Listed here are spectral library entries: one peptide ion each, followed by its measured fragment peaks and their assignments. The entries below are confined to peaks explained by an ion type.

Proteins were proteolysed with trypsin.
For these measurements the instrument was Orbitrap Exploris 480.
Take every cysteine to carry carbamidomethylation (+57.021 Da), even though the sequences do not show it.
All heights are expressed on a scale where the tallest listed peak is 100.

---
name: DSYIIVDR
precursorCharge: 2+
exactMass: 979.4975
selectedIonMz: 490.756
masses: [136.076,502.298,615.381,175.120,389.214,348.120,175.072]
heights: [100,59,45,21,16,14,10]
assignment: ["imm Y","y4","y5","y1","y3","b3-H2O","a2"]
Probability correct: 0.99

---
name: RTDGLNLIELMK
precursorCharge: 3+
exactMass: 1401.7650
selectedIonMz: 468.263
masses: [430.203,543.288,520.276,657.331,633.361,278.153,147.112,243.134,502.271,356.217,515.294,770.416,129.102,373.183,742.422,391.237,629.340,130.087,215.139]
heights: [100,67,66,61,49,38,36,35,22,22,21,20,19,18,17,15,15,13,12]
assignment: ["b4","b5","y4","b6","y5","y2","y1","internal IE","y4-H2O","internal LIE","a5","b7","y1-H2O","b3","a7","y3","a6","y1-NH3","internal IE-CO"]
Probability correct: 0.99

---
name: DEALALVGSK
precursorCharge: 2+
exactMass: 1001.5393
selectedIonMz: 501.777
masses: [217.082,245.077,574.357,291.166,316.114,758.471,390.235,687.447,129.102]
heights: [100,88,56,43,37,31,31,19,16]
assignment: ["a2","b2","y6","y3","b3","y8","y4","y7","y1-H2O"]
Probability correct: 0.99